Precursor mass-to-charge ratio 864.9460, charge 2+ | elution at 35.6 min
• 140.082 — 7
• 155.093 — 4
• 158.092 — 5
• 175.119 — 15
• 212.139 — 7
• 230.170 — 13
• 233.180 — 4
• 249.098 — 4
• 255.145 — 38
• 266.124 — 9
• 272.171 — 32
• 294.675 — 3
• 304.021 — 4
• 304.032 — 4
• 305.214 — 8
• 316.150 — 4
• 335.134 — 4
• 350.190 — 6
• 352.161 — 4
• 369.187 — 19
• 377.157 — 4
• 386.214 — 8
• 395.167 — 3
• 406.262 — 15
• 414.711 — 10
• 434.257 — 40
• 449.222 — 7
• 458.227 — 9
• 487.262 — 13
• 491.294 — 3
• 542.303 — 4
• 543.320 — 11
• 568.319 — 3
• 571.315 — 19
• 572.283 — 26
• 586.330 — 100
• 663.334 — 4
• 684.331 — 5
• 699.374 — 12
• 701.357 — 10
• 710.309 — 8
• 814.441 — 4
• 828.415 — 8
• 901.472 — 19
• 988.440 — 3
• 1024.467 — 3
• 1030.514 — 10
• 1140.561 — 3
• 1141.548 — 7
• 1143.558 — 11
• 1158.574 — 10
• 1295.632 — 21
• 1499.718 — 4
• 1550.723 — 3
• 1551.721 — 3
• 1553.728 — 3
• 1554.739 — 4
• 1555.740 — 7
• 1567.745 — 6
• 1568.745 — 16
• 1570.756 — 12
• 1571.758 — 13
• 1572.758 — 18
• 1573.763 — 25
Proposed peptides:
  (tmtpro)-EHQESLDVTNPR - very high, 99%
Calculated mass: 1727.8763 Da | Mass error: +0.7 ppm | Cleavages seen: 11 of 11 | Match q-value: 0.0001 | Order not shown by the fragments: none
Peak annotations: 158.09 (y1-NH3), 175.12 (y1), 255.15 (y2-NH3), 266.12 (internal-HQ), 272.17 (y2), 305.21 (cleaved tag), 316.15 (internal-SLD), 369.19 (y3-NH3), 377.16 (internal-HQE-H2O), 386.21 (y3), 395.17 (internal-HQE), 406.26 (a1), 434.26 (b1), 458.23 (internal-QESL), 487.26 (y4), 543.32 (a2), 568.32 (y5-H2O), 571.32 (b2), 572.28 (b7^2), 586.33 (y5), 663.33 (b9-H2O^2), 684.33 (y6-NH3), 699.37 (b3), 701.36 (y6), 814.44 (y7), 828.42 (b4), 901.47 (y8), 1030.51 (y9), 1140.56 (y10-H2O), 1141.55 (y10-NH3), 1143.56 (b7), 1158.57 (y10), 1295.63 (y11)

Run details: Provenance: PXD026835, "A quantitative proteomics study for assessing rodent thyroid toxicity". This one is from Rattus norvegicus. Recorded for this sample: strain: Wistar (RjHan:WI), male; material: liver; fraction: 2. Digest: trypsin. Instrument and fragmentation method: Q Exactive HF, HCD.